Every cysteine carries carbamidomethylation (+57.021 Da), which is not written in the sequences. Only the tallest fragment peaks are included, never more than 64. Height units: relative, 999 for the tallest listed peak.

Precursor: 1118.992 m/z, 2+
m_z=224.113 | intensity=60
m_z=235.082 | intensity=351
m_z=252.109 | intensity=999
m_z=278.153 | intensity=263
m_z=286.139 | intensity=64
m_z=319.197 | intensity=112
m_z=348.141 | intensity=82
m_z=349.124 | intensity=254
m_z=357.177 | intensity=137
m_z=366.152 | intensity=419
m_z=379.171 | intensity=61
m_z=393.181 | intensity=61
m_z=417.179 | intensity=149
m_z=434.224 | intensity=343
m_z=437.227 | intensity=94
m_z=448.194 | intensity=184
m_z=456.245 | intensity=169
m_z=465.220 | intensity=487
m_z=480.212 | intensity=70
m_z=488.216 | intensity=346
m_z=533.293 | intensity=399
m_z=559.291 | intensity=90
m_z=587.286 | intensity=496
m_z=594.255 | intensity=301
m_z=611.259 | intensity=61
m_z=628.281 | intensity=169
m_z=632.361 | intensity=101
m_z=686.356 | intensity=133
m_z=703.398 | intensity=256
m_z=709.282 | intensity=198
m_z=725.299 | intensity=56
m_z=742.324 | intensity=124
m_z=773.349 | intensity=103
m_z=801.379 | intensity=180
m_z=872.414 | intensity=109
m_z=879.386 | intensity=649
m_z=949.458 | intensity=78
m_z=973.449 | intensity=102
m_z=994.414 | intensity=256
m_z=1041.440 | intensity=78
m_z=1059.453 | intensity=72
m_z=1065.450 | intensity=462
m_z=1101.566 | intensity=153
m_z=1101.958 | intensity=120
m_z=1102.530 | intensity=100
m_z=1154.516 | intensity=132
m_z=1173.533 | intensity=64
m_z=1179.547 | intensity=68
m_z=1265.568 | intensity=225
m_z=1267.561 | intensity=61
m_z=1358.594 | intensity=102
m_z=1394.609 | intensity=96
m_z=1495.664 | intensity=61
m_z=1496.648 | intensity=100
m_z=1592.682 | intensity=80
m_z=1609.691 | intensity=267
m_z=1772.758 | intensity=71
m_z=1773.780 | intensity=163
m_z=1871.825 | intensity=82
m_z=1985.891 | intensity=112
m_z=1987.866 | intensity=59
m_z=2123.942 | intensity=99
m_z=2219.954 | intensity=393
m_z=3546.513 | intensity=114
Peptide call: NHNVYNTESIADGLDNSDMK
Reliability: very strong, 99%
Mods: none
Formula: C91H141N27O37S
Intensity explained: 60%
Protein match: Fibrinogen C-terminal domain-containing protein (NEMVEDRAFT_v1g248548, A7T1U4)
Observed mass: 2235.969 Da
Ion assignments: 224.113 a2; 235.082 b2-NH3; 252.109 b2; 278.153 y2; 286.139 internal DGL; 348.141 b3-H2O; 349.124 b3-NH3; 357.177 internal IADG; 366.152 b3; 393.181 y3; 437.227 a4; 448.194 b4-NH3; 465.220 b4; 480.212 y4; 594.255 y5; 611.259 b5-NH3; 628.281 b5; 709.282 y6; 725.299 b6-NH3; 742.324 b6; 879.386 y8; 994.414 y9; 1041.440 b9-H2O; 1059.453 b9; 1065.450 y10; 1154.516 b10-H2O; 1265.568 y12; 1358.594 b12; 1394.609 y13; 1495.664 y14; 1592.682 y15-NH3; 1609.691 y15; 1772.758 y16; 1871.825 y17; 1985.891 y18

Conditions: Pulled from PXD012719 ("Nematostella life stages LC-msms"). Source species: Nematostella vectensis. Digest: trypsin. Analysis was carried out on Q Exactive. Peaks come from MaxQuant's processed lists, in which most multiply charged fragments are given as 1+.